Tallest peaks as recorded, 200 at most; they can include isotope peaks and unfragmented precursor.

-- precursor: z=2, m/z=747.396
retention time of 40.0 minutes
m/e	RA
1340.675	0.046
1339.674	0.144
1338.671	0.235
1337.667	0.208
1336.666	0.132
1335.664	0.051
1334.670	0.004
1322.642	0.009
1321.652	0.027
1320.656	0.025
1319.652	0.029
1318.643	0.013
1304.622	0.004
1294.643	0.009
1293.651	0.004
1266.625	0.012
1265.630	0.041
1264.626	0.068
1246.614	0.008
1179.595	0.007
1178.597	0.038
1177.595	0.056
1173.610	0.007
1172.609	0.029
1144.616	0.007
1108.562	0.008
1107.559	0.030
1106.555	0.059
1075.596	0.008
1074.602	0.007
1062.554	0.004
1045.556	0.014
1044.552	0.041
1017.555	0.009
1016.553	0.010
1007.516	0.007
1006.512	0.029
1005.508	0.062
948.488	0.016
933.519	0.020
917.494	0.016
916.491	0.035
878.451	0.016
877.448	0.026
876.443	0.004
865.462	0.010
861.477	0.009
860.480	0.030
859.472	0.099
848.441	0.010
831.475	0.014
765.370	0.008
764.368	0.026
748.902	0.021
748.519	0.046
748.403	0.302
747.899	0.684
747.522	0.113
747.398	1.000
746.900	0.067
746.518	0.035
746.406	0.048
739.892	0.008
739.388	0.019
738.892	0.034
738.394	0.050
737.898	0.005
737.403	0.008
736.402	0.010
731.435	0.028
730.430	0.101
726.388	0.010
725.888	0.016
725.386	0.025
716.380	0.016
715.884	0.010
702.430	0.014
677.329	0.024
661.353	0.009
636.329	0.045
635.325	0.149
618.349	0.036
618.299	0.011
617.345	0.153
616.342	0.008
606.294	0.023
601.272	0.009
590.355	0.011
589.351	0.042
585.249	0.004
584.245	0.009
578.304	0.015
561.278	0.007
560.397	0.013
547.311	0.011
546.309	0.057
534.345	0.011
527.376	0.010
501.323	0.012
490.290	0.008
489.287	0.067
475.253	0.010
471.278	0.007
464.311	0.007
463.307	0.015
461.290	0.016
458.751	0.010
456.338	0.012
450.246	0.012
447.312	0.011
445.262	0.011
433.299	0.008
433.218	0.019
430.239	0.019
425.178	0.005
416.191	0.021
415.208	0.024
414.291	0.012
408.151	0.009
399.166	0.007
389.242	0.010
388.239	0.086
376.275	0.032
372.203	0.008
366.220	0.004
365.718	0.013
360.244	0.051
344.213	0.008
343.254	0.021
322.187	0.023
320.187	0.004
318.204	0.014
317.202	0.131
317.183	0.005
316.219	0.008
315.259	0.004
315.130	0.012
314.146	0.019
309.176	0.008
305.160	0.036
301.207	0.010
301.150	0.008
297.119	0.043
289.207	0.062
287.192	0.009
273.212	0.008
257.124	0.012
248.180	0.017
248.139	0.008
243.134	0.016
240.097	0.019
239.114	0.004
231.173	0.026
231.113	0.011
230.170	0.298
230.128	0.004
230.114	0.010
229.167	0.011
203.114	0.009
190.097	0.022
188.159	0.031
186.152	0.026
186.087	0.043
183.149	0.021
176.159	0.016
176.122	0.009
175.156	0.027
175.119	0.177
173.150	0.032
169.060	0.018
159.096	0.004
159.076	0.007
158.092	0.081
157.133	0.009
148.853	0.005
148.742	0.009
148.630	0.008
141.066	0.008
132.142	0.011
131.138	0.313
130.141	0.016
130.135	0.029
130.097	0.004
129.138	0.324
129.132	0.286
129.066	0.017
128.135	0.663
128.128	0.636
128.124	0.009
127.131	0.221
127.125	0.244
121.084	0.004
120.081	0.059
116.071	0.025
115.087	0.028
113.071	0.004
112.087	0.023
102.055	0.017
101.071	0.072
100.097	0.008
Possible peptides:
* [TMT6plex]-SATGALEGQQFR: very high, 99%
Cleavages seen: 11 of 11
Peptide ends: one end was not made by the enzyme
Labelled peaks:
101.071  immonium Q
102.055  immonium E
112.087  immonium R-NH3
120.081  immonium F
121.084  immonium F isotope
127.125  reporter ion
127.131  reporter ion
128.124  reporter ion
128.128  reporter ion
128.135  reporter ion
129.066  int(GA)
129.132  reporter ion
129.138  reporter ion
130.135  reporter ion
130.141  reporter ion
131.138  reporter ion
132.142  reporter ion isotope
141.066  int(TG-H2O)
158.092  y1-NH3
159.076  int(TG)
159.096  y1-NH3 isotope
175.119  y1
176.122  y1 isotope
186.087  int(GQ)
230.114  int(ATG)
230.170  whole tag
231.173  whole tag isotope
243.134  int(LE)
257.124  int(QQ)
289.207  a1
297.119  int(EGQ-H2O)
301.150  int(ATGA)
305.160  y2-NH3
314.146  int(GQQ)
315.130  int(EGQ)
317.202  b1
318.204  b1 isotope
322.187  y2
360.244  a2
388.239  b2
389.242  b2 isotope
433.218  y3-NH3
450.246  y3
461.290  a3
471.278  b3-H2O
489.287  b3
490.290  b3 isotope
546.309  b4
547.311  b4 isotope
561.278  y4-NH3
578.304  y4
589.351  a5
590.355  a5 isotope
617.345  b5
618.299  y5-NH3
618.349  b5 isotope
635.325  y5
636.329  y5 isotope
702.430  a6
730.430  b6
731.435  b6 isotope
738.394  precursor-H2O(2+)
738.892  precursor-H2O(2+) isotope
739.388  precursor-H2O(2+) 2nd isotope
739.892  precursor-H2O(2+) 3rd isotope
747.398  precursor(2+)
747.899  precursor(2+) isotope
748.403  precursor(2+) 2nd isotope
748.902  precursor(2+) 3rd isotope
764.368  y6
765.370  y6 isotope
831.475  a7
859.472  b7
860.480  b7 isotope
861.477  b7 2nd isotope
877.448  y7
878.451  y7 isotope
916.491  b8
917.494  b8 isotope
948.488  y8
1005.508  y9
1006.512  y9 isotope
1007.516  y9 2nd isotope
1016.553  a9
1017.555  a9 isotope
1044.552  b9
1045.556  b9 isotope
1106.555  y10
1107.559  y10 isotope
1108.562  y10 2nd isotope
1144.616  a10
1172.609  b10
1173.610  b10 isotope
1177.595  y11
1178.597  y11 isotope
1179.595  y11 2nd isotope

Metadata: Sample origin: Oreochromis niloticus niloticus. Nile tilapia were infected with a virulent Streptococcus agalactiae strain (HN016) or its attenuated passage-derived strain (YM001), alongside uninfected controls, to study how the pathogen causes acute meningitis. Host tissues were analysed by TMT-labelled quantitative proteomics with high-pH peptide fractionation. Experimental condition: fraction: 10. enzyme=trypsin. Fragmentation: HCD; instrument: Q Exactive.